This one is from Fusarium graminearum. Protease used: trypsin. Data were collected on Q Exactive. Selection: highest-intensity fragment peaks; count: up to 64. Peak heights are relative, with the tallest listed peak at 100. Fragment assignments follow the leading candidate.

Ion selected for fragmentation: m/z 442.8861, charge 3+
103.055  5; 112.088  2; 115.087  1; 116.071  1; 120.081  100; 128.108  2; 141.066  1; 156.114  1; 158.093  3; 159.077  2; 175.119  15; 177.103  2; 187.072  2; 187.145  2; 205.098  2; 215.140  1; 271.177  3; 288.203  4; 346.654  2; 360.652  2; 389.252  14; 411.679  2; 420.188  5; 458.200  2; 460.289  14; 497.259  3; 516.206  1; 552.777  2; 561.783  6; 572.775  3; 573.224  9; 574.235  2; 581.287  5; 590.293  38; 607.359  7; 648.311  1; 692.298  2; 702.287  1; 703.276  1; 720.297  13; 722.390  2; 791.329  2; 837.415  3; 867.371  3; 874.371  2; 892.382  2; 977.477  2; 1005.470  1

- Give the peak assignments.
  112.088 is imm R-NH3, 120.081 is imm F, 158.093 is y1-NH3, 159.077 is internal-GE-CO, 175.119 is y1, 177.103 is a2, 187.072 is internal-GE, 187.145 is internal-TL-CO, 205.098 is b2, 215.140 is internal-TL, 271.177 is y2-NH3, 288.203 is y2, 360.652 is b6(2+), 389.252 is y3, 458.200 is internal-GERD, 460.289 is y4, 497.259 is y8(2+), 516.206 is internal-ERDD, 552.777 is y9-H2O(2+), 561.783 is y9(2+), 581.287 is y10-H2O(2+), 590.293 is y10(2+), 607.359 is y5, 692.298 is a6, 702.287 is b6-H2O, 703.276 is b6-NH3, 720.297 is b6, 722.390 is y6, 837.415 is y7, 867.371 is b7

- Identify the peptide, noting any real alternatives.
  FGERDDFATLR
Reliability: 0.99
Next best: none found